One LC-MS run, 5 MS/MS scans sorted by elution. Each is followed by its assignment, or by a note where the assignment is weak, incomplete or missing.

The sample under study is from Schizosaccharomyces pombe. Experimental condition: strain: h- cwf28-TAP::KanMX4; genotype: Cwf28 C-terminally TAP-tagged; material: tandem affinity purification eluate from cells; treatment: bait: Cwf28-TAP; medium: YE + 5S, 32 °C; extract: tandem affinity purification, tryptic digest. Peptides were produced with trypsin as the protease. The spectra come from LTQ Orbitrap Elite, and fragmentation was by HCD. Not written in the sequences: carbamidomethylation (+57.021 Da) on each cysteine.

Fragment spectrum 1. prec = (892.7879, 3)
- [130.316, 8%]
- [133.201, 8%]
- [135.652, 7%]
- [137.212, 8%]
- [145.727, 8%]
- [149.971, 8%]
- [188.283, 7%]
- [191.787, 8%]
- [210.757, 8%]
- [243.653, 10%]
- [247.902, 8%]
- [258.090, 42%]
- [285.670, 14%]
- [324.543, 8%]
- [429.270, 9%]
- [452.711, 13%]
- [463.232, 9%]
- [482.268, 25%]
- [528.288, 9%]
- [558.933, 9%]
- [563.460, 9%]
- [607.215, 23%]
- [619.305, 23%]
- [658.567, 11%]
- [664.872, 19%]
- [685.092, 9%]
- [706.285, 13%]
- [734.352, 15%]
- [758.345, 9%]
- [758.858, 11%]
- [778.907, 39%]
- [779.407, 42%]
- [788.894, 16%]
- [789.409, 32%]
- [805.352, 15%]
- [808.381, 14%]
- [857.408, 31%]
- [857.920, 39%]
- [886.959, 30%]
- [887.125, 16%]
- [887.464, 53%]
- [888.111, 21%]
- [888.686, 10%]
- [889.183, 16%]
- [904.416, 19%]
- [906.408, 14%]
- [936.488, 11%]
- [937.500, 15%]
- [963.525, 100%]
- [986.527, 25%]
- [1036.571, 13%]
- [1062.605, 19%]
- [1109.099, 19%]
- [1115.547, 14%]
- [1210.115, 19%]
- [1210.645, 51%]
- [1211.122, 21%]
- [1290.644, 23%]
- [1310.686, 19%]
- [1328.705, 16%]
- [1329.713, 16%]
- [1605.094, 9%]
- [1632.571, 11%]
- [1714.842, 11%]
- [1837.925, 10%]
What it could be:
1) PCSDFVVVPVHETFVPIGLTSYGR [90%]
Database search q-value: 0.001; Taxon: Schizosaccharomyces pombe; Observed mass: 2675.342 Da
Assigned peaks:
258.090 b2
482.268 y9++
607.215 b5
619.305 b11++
706.285 b6
734.352 b13++
805.352 b7
857.408 b15++
886.959 y16++
887.125 parent-NH3+++
887.464 y16++ iso1
904.416 b8
936.488 y17++
963.525 y9
1062.605 y10
1109.099 y20++
1210.115 y22++
1310.686 y12

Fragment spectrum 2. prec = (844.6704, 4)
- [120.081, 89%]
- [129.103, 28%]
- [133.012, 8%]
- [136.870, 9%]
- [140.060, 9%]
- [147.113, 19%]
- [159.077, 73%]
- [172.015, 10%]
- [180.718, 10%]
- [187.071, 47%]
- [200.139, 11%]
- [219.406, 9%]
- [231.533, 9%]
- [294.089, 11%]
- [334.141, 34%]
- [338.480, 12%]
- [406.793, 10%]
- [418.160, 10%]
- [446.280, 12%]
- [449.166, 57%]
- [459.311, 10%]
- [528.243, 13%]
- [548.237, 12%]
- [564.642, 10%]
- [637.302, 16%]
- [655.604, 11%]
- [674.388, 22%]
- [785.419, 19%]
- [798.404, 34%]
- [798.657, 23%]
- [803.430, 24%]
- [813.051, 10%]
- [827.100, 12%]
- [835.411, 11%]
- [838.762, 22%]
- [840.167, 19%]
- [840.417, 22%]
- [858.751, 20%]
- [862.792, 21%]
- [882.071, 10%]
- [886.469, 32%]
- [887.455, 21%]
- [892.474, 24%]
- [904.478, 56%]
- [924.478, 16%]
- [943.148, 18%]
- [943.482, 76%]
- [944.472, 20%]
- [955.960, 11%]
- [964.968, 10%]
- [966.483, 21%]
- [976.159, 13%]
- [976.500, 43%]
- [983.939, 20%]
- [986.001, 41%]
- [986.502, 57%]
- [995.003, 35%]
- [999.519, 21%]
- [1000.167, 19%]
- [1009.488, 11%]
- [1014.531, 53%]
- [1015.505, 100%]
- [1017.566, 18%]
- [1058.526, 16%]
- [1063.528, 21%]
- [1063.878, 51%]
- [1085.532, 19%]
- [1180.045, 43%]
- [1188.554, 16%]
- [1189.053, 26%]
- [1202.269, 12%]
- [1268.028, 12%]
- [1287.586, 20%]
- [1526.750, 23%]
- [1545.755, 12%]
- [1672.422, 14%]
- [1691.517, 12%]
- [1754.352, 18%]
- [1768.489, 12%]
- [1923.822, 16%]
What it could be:
1) DAFDVN[Ammonia-loss]QRPTFLGMGAKPVDSELTELDIWK [20%]
2) DAFDVNQ[Ammonia-loss]RPTFLGMGAKPVDSELTELDIWK [15%]
Observed mass: 3374.652 Da
Assigned peaks under the best match:
120.081 imm. F
129.103 y1-H2O
147.113 y1
159.077 a2
187.071 b2
200.139 int AK
334.141 b3
446.280 y3
449.166 b4
548.237 b5
674.388 y5
785.419 y6-H2O
803.430 y6
840.167 parent-H2O++++
840.417 parent-NH3++++
886.469 y7-H2O
887.455 y7-NH3
904.478 y7
943.482 y25+++
955.960 b18-H2O++
964.968 b18++
966.483 y17++
976.500 y26+++
986.001 y18-H2O++
986.502 y18-NH3++
995.003 y18++
1017.566 y8
1063.878 y28+++
1180.045 b22++

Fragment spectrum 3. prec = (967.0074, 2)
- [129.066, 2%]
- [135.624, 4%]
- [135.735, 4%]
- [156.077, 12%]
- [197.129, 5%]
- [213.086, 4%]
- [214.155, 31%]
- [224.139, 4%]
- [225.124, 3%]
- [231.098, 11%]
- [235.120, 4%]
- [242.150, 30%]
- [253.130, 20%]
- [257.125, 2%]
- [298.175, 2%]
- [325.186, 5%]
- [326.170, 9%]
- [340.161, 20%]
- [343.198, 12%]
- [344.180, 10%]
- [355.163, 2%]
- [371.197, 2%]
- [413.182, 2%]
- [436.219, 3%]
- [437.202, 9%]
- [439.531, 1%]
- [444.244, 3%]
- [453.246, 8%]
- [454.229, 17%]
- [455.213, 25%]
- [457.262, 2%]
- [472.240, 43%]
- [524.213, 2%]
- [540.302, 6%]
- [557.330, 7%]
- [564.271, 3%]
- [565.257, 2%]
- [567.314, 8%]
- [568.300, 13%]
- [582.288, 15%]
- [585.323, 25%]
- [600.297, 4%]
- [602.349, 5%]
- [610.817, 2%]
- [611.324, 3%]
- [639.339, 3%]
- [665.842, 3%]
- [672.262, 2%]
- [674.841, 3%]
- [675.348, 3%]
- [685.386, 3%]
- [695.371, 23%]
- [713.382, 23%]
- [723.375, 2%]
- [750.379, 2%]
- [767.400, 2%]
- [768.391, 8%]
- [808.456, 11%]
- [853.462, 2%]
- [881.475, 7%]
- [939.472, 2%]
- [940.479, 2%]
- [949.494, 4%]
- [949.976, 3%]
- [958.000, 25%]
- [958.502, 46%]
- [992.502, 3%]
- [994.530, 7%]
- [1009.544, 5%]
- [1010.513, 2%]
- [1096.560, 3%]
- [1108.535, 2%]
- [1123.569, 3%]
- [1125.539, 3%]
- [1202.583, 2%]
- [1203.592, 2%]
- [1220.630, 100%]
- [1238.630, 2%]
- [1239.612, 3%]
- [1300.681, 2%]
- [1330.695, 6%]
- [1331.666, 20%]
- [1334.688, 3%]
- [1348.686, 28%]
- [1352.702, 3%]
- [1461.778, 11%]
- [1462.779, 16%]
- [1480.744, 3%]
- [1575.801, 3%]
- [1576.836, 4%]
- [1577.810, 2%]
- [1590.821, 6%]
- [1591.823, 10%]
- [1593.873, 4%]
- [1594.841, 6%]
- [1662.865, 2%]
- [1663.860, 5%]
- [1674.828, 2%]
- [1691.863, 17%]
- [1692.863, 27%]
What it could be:
1) QITEIQPEWLLEISPH [99%]
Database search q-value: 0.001; Taxon: Schizosaccharomyces pombe; Observed mass: 1932.000 Da
Assigned peaks:
156.077 y1
213.086 int TE-H2O
214.155 a2
224.139 b2-H2O
225.124 b2-NH3
231.098 int TE
235.120 y2-H2O
242.150 b2
253.130 y2
298.175 int ISP
325.186 b3-H2O
326.170 b3-NH3
340.161 y3
343.198 b3
344.180 int ITE
355.163 int QPE
413.182 int PEW
444.244 a4
453.246 y4
454.229 b4-H2O
455.213 b4-NH3
457.262 int ITEI
472.240 b4
557.330 a5
564.271 y5-H2O
567.314 b5-H2O
568.300 b5-NH3
582.288 y5
585.323 b5
610.817 y10++
611.324 y10++ iso1
665.842 y11-H2O++
674.841 y11++
675.348 y11++ iso1
685.386 a6
695.371 y6
713.382 b6
768.391 int PEWLLE
808.456 y7
939.472 b8
940.479 b8 iso1
958.000 parent-H2O++
958.502 parent-NH3++
994.530 y8
1108.535 b9-NH3
1123.569 y9
1220.630 y10
1238.630 b10
1331.666 y11-NH3
1334.688 b11-NH3
1348.686 y11
1461.778 y12
1462.779 y12 iso1
1576.836 b13-NH3
1590.821 y13
1591.823 y13 iso1
1662.865 b14-H2O
1663.860 b14-NH3
1674.828 y14-NH3
1691.863 y14
1692.863 y14 iso1

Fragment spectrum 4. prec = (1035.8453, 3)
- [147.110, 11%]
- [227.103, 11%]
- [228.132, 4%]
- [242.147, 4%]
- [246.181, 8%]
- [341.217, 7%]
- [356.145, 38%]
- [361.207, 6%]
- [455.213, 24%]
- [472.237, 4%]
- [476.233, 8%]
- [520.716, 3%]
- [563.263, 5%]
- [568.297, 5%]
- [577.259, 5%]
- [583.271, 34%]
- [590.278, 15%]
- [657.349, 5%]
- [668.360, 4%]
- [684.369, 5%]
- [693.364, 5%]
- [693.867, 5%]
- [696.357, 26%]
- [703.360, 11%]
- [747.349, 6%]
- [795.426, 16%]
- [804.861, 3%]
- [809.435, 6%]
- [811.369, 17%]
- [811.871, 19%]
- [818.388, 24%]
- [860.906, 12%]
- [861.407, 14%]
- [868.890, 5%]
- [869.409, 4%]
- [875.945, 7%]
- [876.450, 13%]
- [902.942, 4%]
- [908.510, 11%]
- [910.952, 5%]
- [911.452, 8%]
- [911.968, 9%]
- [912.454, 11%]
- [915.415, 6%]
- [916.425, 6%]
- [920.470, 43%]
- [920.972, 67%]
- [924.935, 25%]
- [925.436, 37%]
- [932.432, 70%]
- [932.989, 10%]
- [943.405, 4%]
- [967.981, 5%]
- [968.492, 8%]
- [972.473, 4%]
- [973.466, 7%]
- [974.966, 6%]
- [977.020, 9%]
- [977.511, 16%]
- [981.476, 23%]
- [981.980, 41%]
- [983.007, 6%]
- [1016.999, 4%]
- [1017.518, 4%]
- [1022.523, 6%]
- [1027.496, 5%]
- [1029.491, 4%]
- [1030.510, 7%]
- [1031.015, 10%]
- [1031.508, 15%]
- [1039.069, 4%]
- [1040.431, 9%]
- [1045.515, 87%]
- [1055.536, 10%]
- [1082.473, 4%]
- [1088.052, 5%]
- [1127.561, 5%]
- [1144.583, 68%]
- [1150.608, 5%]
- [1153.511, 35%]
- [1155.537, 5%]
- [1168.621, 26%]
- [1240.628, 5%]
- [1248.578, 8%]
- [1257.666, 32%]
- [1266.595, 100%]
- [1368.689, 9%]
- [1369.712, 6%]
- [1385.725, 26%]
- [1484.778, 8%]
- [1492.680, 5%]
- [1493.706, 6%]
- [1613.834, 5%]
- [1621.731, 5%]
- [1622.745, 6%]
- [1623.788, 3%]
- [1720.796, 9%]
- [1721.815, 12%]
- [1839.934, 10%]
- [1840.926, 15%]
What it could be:
1) IATNKES[Phospho]TDILPEEVQLVLNDLNDDVK [90%]
2) IATNKEST[Phospho]DILPEEVQLVLNDLNDDVK [5%]
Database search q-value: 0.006; Taxon: Schizosaccharomyces pombe; Observed mass: 3104.514 Da
Assigned peaks under the best match:
147.110 y1
227.103 int PE
228.132 int VQ
242.147 int QL
246.181 y2
341.217 int VQL
356.145 int PEE
361.207 y3
455.213 int PEEV
476.233 y4
520.716 b9++
577.259 b10++
583.271 int PEEVQ
590.278 y5
657.349 b6
684.369 y12-H2O++
693.364 y12++
693.867 y12++ iso1
696.357 int PEEVQL
703.360 y6
811.369 b14++
811.871 b14++ iso1
818.388 y7
860.906 b15++
861.407 b15++ iso1
875.945 b16-H3PO4++
876.450 b16-H3PO4++ iso1
916.425 b16-NH3++
920.470 y16++
920.972 y16++ iso1
924.935 b16++
925.436 b16++ iso1
932.432 y8
968.492 y17-NH3++
972.473 b17-H2O++
977.020 y17++
981.476 b17++
981.980 b17++ iso1
1027.496 y9-H2O
1031.015 b18++
1031.508 b18++ iso1
1040.431 b9
1045.515 y9
1055.536 b10-H3PO4
1127.561 y10-NH3
1144.583 y10
1153.511 b10
1168.621 b11-H3PO4
1240.628 y11-NH3
1248.578 b11-H2O
1257.666 y11
1266.595 b11
1368.689 y12-NH3
1385.725 y12
1484.778 y13
1492.680 b13
1613.834 y14
1621.731 b14
1622.745 b14 iso1
1720.796 b15
1839.934 y16
1840.926 y16 iso1

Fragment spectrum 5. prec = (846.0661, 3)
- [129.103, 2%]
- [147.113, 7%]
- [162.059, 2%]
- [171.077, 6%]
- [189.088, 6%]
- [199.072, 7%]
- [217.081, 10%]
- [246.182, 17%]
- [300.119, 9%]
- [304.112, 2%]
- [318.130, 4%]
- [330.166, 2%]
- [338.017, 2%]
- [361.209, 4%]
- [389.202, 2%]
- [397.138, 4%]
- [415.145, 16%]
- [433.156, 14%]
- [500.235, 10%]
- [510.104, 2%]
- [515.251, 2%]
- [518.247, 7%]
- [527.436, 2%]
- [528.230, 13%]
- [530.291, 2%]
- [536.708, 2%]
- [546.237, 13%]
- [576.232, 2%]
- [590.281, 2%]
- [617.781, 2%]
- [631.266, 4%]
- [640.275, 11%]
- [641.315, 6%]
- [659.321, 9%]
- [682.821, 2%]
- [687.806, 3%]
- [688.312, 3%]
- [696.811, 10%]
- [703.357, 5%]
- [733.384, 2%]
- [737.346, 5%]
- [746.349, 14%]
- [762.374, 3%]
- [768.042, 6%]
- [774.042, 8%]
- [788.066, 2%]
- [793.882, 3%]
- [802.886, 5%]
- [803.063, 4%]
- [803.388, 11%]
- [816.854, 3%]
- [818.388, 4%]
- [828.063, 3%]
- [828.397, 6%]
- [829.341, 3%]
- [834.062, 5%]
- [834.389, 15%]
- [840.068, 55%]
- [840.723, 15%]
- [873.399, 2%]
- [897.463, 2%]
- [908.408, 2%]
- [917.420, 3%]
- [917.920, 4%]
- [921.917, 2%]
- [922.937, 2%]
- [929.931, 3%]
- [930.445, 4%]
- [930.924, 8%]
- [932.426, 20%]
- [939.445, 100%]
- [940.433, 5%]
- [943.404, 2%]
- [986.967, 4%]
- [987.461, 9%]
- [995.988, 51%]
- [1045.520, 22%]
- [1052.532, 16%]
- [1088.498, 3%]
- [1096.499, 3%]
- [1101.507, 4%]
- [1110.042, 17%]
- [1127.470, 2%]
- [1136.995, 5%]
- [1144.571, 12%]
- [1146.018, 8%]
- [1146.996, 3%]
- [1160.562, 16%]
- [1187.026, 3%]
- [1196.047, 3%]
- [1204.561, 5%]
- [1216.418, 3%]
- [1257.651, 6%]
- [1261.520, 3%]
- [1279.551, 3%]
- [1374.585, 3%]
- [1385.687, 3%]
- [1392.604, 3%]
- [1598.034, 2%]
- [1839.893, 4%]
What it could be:
1) ESTDILPEEVQLVLNDLNDDVK plus a calcium ion in place of two protons (+37.947 Da), site not determined [90%]
Taxon: Schizosaccharomyces pombe; Observed mass: 2535.176 Da
Assigned peaks:
129.103 y1-H2O
147.113 y1
189.088 a2
199.072 b2-H2O
217.081 b2
246.182 y2
300.119 b3-H2O
304.112 int STD
318.130 b3
330.166 int TDI
361.209 y3
415.145 b4-H2O
433.156 b4
518.247 a5
528.230 b5-H2O
546.237 b5
590.281 y5
641.315 b6-H2O
659.321 b6
703.357 y6
774.042 y20+++
818.388 y7
840.068 parent-H2O+++
930.445 y16-H2O++
930.924 y16-NH3++
932.426 y8
939.445 y16++
986.967 y17-H2O++
987.461 y17-NH3++
995.988 y17++
1045.520 y9
1052.532 y18++
1101.507 y19-NH3++
1110.042 y19++
1144.571 y10
1160.562 y20++
1257.651 y11
1261.520 b11-H2O
1279.551 b11
1374.585 b12-H2O
1392.604 b12